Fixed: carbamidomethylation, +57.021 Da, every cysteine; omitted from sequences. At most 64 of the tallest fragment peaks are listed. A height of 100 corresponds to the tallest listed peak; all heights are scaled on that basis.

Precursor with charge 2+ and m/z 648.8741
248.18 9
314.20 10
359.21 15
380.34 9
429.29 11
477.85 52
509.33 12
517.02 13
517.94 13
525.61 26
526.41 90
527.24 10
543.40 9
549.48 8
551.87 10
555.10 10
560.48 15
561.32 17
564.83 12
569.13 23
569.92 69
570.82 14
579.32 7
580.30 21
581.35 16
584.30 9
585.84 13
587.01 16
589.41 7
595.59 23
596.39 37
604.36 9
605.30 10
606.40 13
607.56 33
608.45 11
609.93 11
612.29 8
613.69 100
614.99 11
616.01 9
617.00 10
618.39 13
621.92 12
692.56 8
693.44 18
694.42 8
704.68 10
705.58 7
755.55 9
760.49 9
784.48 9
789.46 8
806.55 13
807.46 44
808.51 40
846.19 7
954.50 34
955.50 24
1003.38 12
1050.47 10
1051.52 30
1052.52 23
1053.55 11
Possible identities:
#1 SASPFNLAEK(+4)PK(+4), probability 99%
Modifications: a SILAC label on K10 and a SILAC label on K12
Chemical formula: C58H85[2H]8N15O18
Mass error: +0.9 ppm
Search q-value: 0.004
Protein's organism: Homo sapiens
Neutral mass: 1295.734 Da
Order not shown by the fragments: P11-K12
Fragment annotation: 526.41 y9++, 569.92 y10++, 477.85 y8++, 807.46 y7+, 596.39 y11-H2O++, 954.50 y8+, 1051.52 y9+, 955.50 y8+ isotope, 1052.52 y9+ isotope, 580.30 y5+, 693.44 y6+, 509.33 y4+, 605.30 y11++, 380.34 y3+, 248.18 y2+, 694.42 y6+ isotope, 789.46 y7-H2O+

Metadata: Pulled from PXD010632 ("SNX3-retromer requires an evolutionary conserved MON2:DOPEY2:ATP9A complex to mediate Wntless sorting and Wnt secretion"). Sample origin: Homo sapiens. Sample conditions: strain: RPE-1; material: cell lysate; extract: GFP nanotrap immunoprecipitation; silac channels: GFP (light), GFP-SNX3 (medium), GFP-SNX12 (heavy). Proteins were subjected to digestion with trypsin. Which instrument and fragmentation? LTQ Orbitrap Velos and CID. Fragment masses are of low resolution, good to about 0.5 m/z.